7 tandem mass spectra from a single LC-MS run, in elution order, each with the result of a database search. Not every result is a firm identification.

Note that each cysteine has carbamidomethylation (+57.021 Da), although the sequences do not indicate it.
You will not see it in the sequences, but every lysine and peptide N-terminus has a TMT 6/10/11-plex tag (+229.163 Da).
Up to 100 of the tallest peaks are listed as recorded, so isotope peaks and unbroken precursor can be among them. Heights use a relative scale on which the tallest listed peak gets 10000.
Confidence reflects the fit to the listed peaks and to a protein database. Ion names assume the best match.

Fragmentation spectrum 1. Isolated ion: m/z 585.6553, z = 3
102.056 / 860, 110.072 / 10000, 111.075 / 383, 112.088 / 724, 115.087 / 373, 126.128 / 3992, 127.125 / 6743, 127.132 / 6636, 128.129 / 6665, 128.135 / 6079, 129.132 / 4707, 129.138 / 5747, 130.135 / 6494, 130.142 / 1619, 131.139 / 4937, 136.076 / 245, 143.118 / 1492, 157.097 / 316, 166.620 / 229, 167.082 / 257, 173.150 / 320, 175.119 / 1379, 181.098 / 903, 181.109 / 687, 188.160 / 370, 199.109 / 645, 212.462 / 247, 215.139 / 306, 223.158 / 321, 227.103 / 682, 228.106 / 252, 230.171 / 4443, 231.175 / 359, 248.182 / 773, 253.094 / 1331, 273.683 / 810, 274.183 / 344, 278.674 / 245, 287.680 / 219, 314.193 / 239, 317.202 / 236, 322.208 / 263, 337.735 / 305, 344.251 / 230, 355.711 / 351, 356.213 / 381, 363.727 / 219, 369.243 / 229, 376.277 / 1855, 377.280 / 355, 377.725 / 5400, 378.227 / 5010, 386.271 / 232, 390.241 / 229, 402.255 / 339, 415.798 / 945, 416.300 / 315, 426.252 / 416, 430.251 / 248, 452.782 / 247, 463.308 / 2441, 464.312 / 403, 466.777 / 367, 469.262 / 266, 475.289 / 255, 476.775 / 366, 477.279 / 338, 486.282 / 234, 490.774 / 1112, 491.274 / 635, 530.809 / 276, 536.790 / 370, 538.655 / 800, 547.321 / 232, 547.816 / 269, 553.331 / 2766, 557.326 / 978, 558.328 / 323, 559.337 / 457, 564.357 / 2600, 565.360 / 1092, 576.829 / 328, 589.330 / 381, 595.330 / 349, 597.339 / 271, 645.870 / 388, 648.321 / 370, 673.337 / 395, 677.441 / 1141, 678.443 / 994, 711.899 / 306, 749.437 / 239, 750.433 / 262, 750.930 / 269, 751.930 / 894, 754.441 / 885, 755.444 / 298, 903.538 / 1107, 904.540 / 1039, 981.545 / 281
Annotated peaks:
376.277,y1
463.308,y2
564.357,y3
677.441,y4
903.538,y6
386.271,b1
287.680,b3^2
557.326,b3-NH3
278.674,b3-H2O^2
754.441,b5-H3PO4
377.725,b5-H3PO4^2
426.252,b6-H3PO4^2
490.774,b7-H3PO4^2
102.056,E immonium
112.088,R-NH3 immonium
230.171,tag ion
126.128,reporter
127.125,reporter
127.132,reporter
128.129,reporter
128.135,reporter
129.132,reporter
129.138,reporter
130.135,reporter
130.142,reporter
131.139,reporter
231.175,tag ion M+1
377.280,y1 M+1
378.227,b5-H3PO4^2 M+1
464.312,y2 M+1
491.274,b7-H3PO4^2 M+1
558.328,b3-NH3 M+1
565.360,y3 M+1
678.443,y4 M+1
755.444,b5-H3PO4 M+1
904.540,y6 M+1
Candidate peptides: {"RSTPT[Phospho]PELTSK": "95%"}
Chemical formula: C67[13C]8H130N17[15N]2O26P
Cleavages seen: 7 of 10
Stretches of unproven order: S2-T3, P4-T5, P6-E7

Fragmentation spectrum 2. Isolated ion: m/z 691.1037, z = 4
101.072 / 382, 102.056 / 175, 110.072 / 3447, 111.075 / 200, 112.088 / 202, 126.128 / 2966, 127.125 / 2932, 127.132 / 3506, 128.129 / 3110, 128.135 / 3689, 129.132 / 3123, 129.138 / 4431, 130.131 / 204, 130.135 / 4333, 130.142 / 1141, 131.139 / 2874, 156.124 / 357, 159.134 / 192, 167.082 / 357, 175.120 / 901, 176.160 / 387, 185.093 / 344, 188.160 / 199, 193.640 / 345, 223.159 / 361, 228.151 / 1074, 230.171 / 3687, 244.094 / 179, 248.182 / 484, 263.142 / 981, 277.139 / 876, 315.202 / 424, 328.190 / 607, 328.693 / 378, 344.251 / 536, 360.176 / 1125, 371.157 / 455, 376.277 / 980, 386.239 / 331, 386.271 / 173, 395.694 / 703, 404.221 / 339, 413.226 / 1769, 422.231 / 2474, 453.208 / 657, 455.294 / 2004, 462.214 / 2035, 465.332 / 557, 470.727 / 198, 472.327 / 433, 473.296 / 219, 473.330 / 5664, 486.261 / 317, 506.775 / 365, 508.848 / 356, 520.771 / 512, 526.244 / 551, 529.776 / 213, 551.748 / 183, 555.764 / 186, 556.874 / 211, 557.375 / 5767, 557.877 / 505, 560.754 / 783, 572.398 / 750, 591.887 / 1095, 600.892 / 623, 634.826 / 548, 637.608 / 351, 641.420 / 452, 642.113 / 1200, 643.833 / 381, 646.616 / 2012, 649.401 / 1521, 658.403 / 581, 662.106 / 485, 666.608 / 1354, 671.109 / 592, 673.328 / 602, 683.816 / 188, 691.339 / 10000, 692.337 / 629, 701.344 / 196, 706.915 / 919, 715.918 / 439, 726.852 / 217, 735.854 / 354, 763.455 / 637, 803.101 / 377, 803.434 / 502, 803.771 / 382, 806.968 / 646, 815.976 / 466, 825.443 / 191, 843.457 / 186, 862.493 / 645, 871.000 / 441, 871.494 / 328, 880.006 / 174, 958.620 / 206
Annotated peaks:
376.277,y1
473.330,y2
572.398,y3
465.332,y4^2
508.848,y5^2
557.375,y6^2
386.271,b1
193.640,b1^2
277.139,b2^2
462.214,b6^2
526.244,b7^2
683.816,b10^2
591.887,y7-H3PO4^2
649.401,y8-H3PO4^2
706.915,y9-H3PO4^2
763.455,y10-H3PO4^2
806.968,y11-H3PO4^2
871.000,y12-H3PO4^2
455.294,b2-H3PO4
228.151,b2-H3PO4^2
360.176,b4-H2O^2
395.694,b5-H2O^2
825.443,b6-H3PO4
413.226,b6-H3PO4^2
453.208,b6-H2O^2
520.771,b8-H3PO4^2
560.754,b8-H2O^2
634.826,b10-H3PO4^2
666.608,p-H3PO4^4
167.082,internal-PS-H2O
185.093,internal-PS
244.094,internal-DQ
371.157,internal-PSAD
641.420,internal-PSKV
101.072,Q immonium
112.088,R-NH3 immonium
230.171,tag ion
126.128,reporter
127.125,reporter
127.132,reporter
128.129,reporter
128.135,reporter
129.132,reporter
129.138,reporter
130.131,reporter
130.135,reporter
130.142,reporter
131.139,reporter
557.877,y6^2 M+1
871.494,y12-H3PO4^2 M+1
Candidate peptides: {"RS[Phospho]PSADQSLDDS[Phospho]PSKVPK": "90%", "RS[Phospho]PSADQSLDDSPS[Phospho]KVPK": "5%"}
The doubt is over which residue is modified.
Chemical formula: C103[13C]12H194N27[15N]3O43P2
Cleavages seen: 11 of 17
Stretches of unproven order: P3-D6, S8-D10, D11-S12

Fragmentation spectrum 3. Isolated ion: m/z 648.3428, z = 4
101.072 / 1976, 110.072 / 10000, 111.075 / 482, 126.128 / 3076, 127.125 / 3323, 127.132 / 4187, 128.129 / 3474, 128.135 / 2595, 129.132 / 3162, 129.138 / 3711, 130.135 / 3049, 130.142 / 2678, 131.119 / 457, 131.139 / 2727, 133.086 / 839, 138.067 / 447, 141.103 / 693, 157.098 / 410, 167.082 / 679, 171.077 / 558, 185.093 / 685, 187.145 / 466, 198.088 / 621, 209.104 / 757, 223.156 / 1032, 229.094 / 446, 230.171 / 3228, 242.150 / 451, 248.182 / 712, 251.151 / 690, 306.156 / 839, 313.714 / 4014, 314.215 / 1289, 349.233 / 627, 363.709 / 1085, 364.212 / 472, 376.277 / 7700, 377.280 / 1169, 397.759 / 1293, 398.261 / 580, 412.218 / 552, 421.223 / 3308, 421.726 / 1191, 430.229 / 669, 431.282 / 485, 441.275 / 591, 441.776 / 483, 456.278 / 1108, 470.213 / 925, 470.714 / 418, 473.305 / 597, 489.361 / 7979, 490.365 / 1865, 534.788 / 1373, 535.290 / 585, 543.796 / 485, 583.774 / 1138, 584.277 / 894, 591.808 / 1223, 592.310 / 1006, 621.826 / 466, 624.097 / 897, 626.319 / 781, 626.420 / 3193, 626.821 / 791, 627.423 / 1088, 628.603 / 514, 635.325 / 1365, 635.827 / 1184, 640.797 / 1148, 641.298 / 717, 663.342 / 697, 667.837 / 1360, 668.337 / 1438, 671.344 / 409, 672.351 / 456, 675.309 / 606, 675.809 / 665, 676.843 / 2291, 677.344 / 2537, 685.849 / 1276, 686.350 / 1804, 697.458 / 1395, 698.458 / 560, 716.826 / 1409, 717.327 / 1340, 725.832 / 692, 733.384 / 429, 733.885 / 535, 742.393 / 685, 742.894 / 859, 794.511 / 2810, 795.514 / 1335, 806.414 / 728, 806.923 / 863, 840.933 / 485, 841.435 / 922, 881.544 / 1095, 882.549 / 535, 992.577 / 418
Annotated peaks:
376.277,y1
489.361,y2
626.420,y3
313.714,y3^2
697.458,y4
349.233,y4^2
794.511,y5
397.759,y5^2
881.544,y6
441.275,y6^2
473.305,b2
470.213,b6^2
583.774,b8^2
640.797,b9^2
992.577,y7-NH3
456.278,b2-NH3
363.709,b5-H3PO4^2
841.435,b6-H3PO4
421.223,b6-H3PO4^2
534.788,b8-H3PO4^2
591.808,b9-H3PO4^2
635.325,b10-H3PO4^2
675.309,b10-H2O^2
685.849,b11-H3PO4^2
725.832,b11-H2O^2
742.393,b12-H3PO4^2
806.414,b13-H3PO4^2
157.098,internal-PS-CO
167.082,internal-PS-H2O
185.093,internal-PS
209.104,internal-AH
223.156,internal-HL-CO
229.094,internal-NN
242.150,internal-LQ
251.151,internal-HL
306.156,internal-PAH
430.229,internal-STLQ
101.072,Q immonium
110.072,H immonium
230.171,tag ion
126.128,reporter
127.125,reporter
127.132,reporter
128.129,reporter
128.135,reporter
129.132,reporter
129.138,reporter
130.135,reporter
130.142,reporter
131.139,reporter
111.075,H immonium M+1
314.215,y3^2 M+1
364.212,b5-H3PO4^2 M+1
377.280,y1 M+1
398.261,y5^2 M+1
421.726,b6-H3PO4^2 M+1
441.776,y6^2 M+1
470.714,b6^2 M+1
490.365,y2 M+1
535.290,b8-H3PO4^2 M+1
584.277,b8^2 M+1
592.310,b9-H3PO4^2 M+1
627.423,y3 M+1
635.827,b10-H3PO4^2 M+1
641.298,b9^2 M+1
675.809,b10-H2O^2 M+1
686.350,b11-H3PO4^2 M+1
698.458,y4 M+1
742.894,b12-H3PO4^2 M+1
795.514,y5 M+1
806.923,b13-H3PO4^2 M+1
882.549,y6 M+1
Candidate peptides: {"SRPSS[Phospho]DLNNSTLQSPAHLK": "85%", "SRPS[Phospho]SDLNNSTLQSPAHLK": "15%"}
The doubt is over which residue is modified.
Chemical formula: C101[13C]8H183N30[15N]2O38P
Cleavages seen: 10 of 18
Stretches of unproven order: S1-R2, P3-D6, L7-N8, S10-Q13

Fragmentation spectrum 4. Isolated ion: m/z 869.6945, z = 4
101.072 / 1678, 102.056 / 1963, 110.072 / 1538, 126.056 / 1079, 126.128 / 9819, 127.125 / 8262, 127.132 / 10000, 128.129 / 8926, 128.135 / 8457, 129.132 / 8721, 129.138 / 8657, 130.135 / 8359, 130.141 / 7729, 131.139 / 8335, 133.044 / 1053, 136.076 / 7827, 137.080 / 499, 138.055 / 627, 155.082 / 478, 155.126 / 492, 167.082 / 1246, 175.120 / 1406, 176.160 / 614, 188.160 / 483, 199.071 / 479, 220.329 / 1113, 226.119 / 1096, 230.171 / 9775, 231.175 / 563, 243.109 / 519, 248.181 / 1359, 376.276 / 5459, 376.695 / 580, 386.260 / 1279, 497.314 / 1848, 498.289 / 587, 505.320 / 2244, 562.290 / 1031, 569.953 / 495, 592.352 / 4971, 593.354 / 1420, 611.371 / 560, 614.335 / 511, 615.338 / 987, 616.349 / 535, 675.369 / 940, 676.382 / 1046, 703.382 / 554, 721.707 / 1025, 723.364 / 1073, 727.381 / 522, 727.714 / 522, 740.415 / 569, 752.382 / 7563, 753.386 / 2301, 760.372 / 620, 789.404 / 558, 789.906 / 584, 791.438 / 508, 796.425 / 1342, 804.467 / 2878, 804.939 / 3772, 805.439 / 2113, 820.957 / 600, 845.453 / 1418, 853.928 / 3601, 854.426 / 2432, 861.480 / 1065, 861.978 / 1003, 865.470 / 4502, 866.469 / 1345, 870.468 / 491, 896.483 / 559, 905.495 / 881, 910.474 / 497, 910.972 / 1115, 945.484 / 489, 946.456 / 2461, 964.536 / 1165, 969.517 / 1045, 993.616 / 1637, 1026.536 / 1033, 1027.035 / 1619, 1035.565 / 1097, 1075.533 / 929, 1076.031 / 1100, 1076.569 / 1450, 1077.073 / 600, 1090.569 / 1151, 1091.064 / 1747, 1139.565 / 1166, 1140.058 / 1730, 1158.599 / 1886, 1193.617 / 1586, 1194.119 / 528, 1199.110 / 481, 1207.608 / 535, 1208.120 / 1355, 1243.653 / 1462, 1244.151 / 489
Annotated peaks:
376.276,y1
505.320,y2
592.352,y3
752.382,y4
376.695,y4^2
865.470,y5
964.536,y6
1035.565,y7
789.404,b12^2
853.928,b13^2
910.474,b14^2
1075.533,b17^2
1139.565,b18^2
993.616,b7-H3PO4
497.314,b7-H3PO4^2
676.382,b11-H3PO4^2
740.415,b12-H3PO4^2
804.939,b13-H3PO4^2
861.480,b14-H3PO4^2
969.517,b16-H3PO4^2
1026.536,b17-H3PO4^2
1090.569,b18-H3PO4^2
243.109,internal-NQ
101.072,Q immonium
102.056,E immonium
133.044,C(cam) immonium
136.076,Y immonium
230.171,tag ion
126.128,reporter
127.125,reporter
127.132,reporter
128.129,reporter
128.135,reporter
129.132,reporter
129.138,reporter
130.135,reporter
130.141,reporter
131.139,reporter
137.080,Y immonium M+1
231.175,tag ion M+1
593.354,y3 M+1
753.386,y4 M+1
789.906,b12^2 M+1
805.439,b13-H3PO4^2 M+1
854.426,b13^2 M+1
861.978,b14-H3PO4^2 M+1
866.469,y5 M+1
1027.035,b17-H3PO4^2 M+1
1076.031,b17^2 M+1
1091.064,b18-H3PO4^2 M+1
1140.058,b18^2 M+1
Candidate peptides: {"RRPVSVS[Phospho]PSSSQEISENQYAVICSEK": "75%", "RRPVS[Phospho]VSPSSSQEISENQYAVICSEK": "20%"}
The doubt is over which residue is modified.

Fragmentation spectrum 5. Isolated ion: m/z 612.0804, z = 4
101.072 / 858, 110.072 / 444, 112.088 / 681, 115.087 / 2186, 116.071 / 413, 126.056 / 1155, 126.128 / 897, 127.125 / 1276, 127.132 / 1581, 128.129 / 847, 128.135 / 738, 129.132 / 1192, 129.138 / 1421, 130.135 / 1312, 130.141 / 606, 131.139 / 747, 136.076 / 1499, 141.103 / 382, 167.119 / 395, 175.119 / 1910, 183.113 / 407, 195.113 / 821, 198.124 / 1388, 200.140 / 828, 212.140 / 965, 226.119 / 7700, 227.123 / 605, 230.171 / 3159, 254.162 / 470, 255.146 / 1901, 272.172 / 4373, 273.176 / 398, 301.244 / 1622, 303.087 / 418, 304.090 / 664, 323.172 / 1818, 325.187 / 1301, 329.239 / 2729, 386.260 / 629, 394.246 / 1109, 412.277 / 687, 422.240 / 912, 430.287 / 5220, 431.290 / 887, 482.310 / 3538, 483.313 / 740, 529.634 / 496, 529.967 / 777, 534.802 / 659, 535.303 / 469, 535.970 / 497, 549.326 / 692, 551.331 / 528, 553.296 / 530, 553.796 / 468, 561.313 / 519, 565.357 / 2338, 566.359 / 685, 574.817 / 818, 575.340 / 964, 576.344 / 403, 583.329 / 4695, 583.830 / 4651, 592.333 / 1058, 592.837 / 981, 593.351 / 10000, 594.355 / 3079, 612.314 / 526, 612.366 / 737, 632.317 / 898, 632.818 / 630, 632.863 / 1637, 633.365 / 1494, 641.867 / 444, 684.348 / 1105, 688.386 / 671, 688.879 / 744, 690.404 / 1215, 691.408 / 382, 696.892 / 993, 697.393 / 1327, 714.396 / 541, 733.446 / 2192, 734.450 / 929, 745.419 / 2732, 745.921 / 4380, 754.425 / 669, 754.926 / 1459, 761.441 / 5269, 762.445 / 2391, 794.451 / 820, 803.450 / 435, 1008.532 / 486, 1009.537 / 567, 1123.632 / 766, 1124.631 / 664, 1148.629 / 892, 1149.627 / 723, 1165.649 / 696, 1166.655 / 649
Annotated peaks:
175.119,y1
272.172,y2
482.310,y4
632.317,y10^2
329.239,b1
430.287,b2
593.351,b3
690.404,b4
761.441,b5
254.162,y2-H2O
255.146,y2-NH3
551.331,y5-H3PO4
714.396,y6-H3PO4
534.802,y9-H3PO4^2
583.329,y10-H3PO4^2
632.863,y11-H3PO4^2
696.892,y12-H3PO4^2
745.419,y13-H3PO4^2
412.277,b2-H2O
575.340,b3-H2O
1165.649,b9-NH3
301.244,a1
565.357,a3
733.446,a5
167.119,internal-PP-CO
195.113,internal-PP
198.124,internal-PQ-CO
226.119,internal-PQ
323.172,internal-PPQ
325.187,internal-PQV
422.240,internal-PPQV
101.072,Q immonium
112.088,R-NH3 immonium
136.076,Y immonium
230.171,tag ion
126.128,reporter
127.125,reporter
127.132,reporter
128.129,reporter
128.135,reporter
129.132,reporter
129.138,reporter
130.135,reporter
130.141,reporter
131.139,reporter
227.123,internal-PQ M+1
273.176,y2 M+1
431.290,b2 M+1
483.313,y4 M+1
535.303,y9-H3PO4^2 M+1
566.359,a3 M+1
576.344,b3-H2O M+1
583.830,y10-H3PO4^2 M+1
594.355,b3 M+1
632.818,y10^2 M+1
633.365,y11-H3PO4^2 M+1
691.408,b4 M+1
697.393,y12-H3PO4^2 M+1
734.450,a5 M+1
745.921,y13-H3PO4^2 M+1
762.445,b5 M+1
1166.655,b9-NH3 M+1
Candidate peptides: {"VTYPAPPQVPPTRYS[Phospho]PIPR": "98%"}
Chemical formula: C108[13C]4H175N27[15N]O31P
Cleavages seen: 9 of 18
Stretches of unproven order: P6-V9, P10-S15, P16-I17

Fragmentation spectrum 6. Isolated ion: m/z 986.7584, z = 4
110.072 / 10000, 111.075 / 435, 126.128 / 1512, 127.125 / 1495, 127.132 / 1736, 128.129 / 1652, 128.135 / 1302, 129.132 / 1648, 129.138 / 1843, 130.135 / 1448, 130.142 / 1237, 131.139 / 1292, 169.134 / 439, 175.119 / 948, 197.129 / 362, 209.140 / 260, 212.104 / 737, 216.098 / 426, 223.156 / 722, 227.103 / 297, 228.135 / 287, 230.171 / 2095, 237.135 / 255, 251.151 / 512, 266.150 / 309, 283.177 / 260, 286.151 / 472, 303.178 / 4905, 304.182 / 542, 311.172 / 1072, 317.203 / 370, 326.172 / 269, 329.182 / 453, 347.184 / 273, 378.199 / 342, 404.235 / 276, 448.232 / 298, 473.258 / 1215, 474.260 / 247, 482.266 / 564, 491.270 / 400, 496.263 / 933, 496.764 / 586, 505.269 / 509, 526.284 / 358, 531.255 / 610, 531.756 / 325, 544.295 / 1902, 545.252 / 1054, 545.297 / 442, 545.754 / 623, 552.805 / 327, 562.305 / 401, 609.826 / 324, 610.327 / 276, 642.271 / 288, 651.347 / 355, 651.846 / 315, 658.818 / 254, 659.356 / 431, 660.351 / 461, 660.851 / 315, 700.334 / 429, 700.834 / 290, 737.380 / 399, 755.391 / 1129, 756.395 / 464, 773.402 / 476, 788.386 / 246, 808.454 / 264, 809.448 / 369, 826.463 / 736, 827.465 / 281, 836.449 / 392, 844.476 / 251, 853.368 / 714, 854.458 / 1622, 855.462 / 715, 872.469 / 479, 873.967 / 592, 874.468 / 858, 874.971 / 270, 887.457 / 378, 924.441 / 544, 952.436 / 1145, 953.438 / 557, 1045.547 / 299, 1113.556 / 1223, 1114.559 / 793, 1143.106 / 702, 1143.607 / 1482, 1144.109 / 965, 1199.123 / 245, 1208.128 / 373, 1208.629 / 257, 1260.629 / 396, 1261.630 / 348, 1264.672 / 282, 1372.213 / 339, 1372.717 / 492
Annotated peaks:
175.119,y1
303.178,y2
788.386,y6
887.457,y7
1113.556,y9
1260.629,y10
809.448,y11^2
873.967,y12^2
1143.106,y17^2
317.203,b1
404.235,b2
642.271,b4
853.368,b6
952.436,b7
545.252,b8^2
658.818,b10^2
286.151,y2-NH3
1199.123,y18-NH3^2
473.258,b3-H3PO4
544.295,b4-H3PO4
755.391,b6-H3PO4
854.458,b7-H3PO4
496.263,b8-H3PO4^2
552.805,b9-H3PO4^2
609.826,b10-H3PO4^2
660.351,b11-H3PO4^2
700.334,b11-H2O^2
924.441,a7
169.134,internal-PV-CO
197.129,internal-PV
209.140,internal-VH-CO
212.104,internal-PN
216.098,internal-NT
223.156,internal-HI-CO
227.103,internal-EP
228.135,internal-IN
237.135,internal-VH
251.151,internal-HI
311.172,internal-PNV
326.172,internal-EPV
329.182,internal-INT
448.232,internal-PNVH
110.072,H immonium
230.171,tag ion
126.128,reporter
127.125,reporter
127.132,reporter
128.129,reporter
128.135,reporter
129.132,reporter
129.138,reporter
130.135,reporter
130.142,reporter
131.139,reporter
111.075,H immonium M+1
304.182,y2 M+1
474.260,b3-H3PO4 M+1
496.764,b8-H3PO4^2 M+1
545.297,b4-H3PO4 M+1
545.754,b8^2 M+1
610.327,b10-H3PO4^2 M+1
660.851,b11-H3PO4^2 M+1
700.834,b11-H2O^2 M+1
756.395,b6-H3PO4 M+1
855.462,b7-H3PO4 M+1
874.468,y12^2 M+1
874.971,y12^2 M+2
953.438,b7 M+1
1114.559,y9 M+1
1143.607,y17^2 M+1
1144.109,y17^2 M+2
1261.630,y10 M+1
Candidate peptides: {"SSS[Phospho]APNVHINTIEPVNIDEKFPEVELQDQR": "95%"}
Chemical formula: C163[13C]8H274N43[15N]2O59P
Cleavages seen: 16 of 29
Stretches of unproven order: S3-A4, P5-N6, I9-N10, T11-E13, P14-D18, P22-E23, E25-D28

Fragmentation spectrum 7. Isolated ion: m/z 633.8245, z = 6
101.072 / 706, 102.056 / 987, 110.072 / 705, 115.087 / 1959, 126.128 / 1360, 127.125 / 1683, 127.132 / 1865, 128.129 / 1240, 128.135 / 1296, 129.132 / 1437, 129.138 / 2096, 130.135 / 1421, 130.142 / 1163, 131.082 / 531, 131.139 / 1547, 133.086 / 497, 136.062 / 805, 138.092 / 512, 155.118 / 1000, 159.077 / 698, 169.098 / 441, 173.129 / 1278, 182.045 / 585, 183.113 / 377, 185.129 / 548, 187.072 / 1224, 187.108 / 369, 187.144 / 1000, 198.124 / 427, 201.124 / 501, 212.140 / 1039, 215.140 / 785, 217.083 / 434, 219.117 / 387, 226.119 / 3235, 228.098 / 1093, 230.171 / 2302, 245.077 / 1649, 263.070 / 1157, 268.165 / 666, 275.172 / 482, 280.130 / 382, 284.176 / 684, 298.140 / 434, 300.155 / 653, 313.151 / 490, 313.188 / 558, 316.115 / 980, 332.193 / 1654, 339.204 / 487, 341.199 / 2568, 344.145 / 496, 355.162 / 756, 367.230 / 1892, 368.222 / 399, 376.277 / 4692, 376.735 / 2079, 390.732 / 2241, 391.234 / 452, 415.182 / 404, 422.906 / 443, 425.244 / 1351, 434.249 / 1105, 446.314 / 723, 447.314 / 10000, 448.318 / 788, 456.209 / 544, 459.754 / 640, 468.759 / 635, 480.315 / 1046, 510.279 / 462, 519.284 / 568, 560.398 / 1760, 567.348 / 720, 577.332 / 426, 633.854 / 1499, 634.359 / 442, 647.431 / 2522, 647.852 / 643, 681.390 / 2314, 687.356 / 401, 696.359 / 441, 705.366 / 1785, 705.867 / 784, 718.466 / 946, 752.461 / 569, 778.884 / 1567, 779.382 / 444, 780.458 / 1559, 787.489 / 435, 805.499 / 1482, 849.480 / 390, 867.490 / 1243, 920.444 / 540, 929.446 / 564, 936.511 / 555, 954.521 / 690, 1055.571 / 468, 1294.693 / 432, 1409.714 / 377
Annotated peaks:
376.277,y1
447.314,y2
560.398,y3
647.431,y4
718.466,y5
805.499,y6
367.230,b1
480.315,b2
567.348,b3
284.176,b3^2
681.390,b4
341.199,b4^2
780.458,b5
390.732,b5^2
867.490,b6
434.249,b6^2
954.521,b7
1055.571,b8
787.489,y6-H2O
275.172,b3-H2O^2
332.193,b4-H2O^2
849.480,b6-H2O
425.244,b6-H2O^2
936.511,b7-H2O
468.759,b7-H2O^2
519.284,b8-H2O^2
1294.693,b11-H3PO4
647.852,b11-H3PO4^2
1409.714,b12-H3PO4
705.366,b12-H3PO4^2
778.884,b13-H3PO4^2
929.446,b16-H3PO4^2
752.461,a5
131.082,internal-TG-CO
159.077,internal-TG
169.098,internal-VS-H2O
173.129,internal-LS-CO
183.113,internal-LS-H2O
185.129,internal-LA
187.072,internal-AD
187.108,internal-VS
187.144,internal-TL-CO
198.124,internal-PQ-CO
201.124,internal-LS
215.140,internal-TL
217.083,internal-DE-CO
226.119,internal-PQ
245.077,internal-DE
263.070,internal-DM[Oxidation]
300.155,internal-LAD
313.151,internal-SPQ
313.188,internal-QLA
316.115,internal-ADE
339.204,internal-PQL
344.145,internal-DEV
415.182,internal-ADEV
101.072,Q immonium
102.056,E immonium
110.072,H immonium
230.171,tag ion
126.128,reporter
127.125,reporter
127.132,reporter
128.129,reporter
128.135,reporter
129.132,reporter
129.138,reporter
130.135,reporter
130.142,reporter
131.139,reporter
391.234,b5^2 M+1
448.318,y2 M+1
705.867,b12-H3PO4^2 M+1
779.382,b13-H3PO4^2 M+1
Candidate peptides: {"HLSNVSSTGS[Phospho]IDM[Oxidation]VDSPQLATLADEVSASLAK": "45%", "HLSNVSST[Phospho]GSIDM[Oxidation]VDSPQLATLADEVSASLAK": "30%", "HLSNVSS[Phospho]TGSIDM[Oxidation]VDSPQLATLADEVSASLAK": "20%"}
The doubt is over which residue is modified.

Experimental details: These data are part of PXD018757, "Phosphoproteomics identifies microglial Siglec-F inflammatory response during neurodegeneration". This sample is of Mus musculus origin. The proteins were cleaved with trypsin. The data were collected using HCD fragmentation.